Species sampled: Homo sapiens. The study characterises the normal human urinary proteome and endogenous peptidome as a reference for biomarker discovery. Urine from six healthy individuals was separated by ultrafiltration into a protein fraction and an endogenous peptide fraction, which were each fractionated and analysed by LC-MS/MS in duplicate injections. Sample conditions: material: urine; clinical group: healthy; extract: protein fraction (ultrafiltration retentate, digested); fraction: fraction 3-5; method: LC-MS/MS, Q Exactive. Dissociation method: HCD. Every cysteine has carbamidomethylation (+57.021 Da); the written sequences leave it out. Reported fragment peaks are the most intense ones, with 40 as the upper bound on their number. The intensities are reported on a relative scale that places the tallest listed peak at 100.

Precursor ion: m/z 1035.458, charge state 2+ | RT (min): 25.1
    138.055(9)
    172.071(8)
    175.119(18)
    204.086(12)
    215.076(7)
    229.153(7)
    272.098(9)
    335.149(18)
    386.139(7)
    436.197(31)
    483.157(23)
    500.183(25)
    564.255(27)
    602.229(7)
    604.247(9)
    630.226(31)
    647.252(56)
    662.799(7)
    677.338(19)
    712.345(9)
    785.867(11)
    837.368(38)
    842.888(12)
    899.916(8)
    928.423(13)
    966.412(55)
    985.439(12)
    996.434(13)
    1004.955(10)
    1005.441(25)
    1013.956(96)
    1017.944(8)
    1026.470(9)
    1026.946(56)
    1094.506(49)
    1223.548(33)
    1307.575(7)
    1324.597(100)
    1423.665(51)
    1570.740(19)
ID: (carb)-GNGNNFVTEKECLQTCR (0.99)
Mods: carbamylation on the N-terminus
Theoretical neutral mass: 2068.9055 Da
Explained intensity: 78%
Protein's organism: Homo sapiens
Neutral mass: 2068.901 Da
Assignments:
- 175.12: y1
- 335.15: y2
- 436.20: y3
- 564.26: y4
- 677.34: y5
- 837.37: y6
- 966.41: y7
- 1094.51: y8
- 1223.55: y9
- 1324.60: y10
- 662.80: y10^2+
- 1423.67: y11
- 1570.74: y12
- 785.87: y12^2+
- 842.89: y13^2+
- 899.92: y14^2+
- 928.42: y15^2+
- 985.44: y16^2+
- 215.08: b2
- 272.10: b3
- 386.14: b4
- 500.18: b5
- 647.25: b6
- 1307.58: y10-NH3
- 483.16: b5-NH3
- 630.23: b6-NH3
- 1026.95: precursor-NH3^2+
- 172.07: NG internal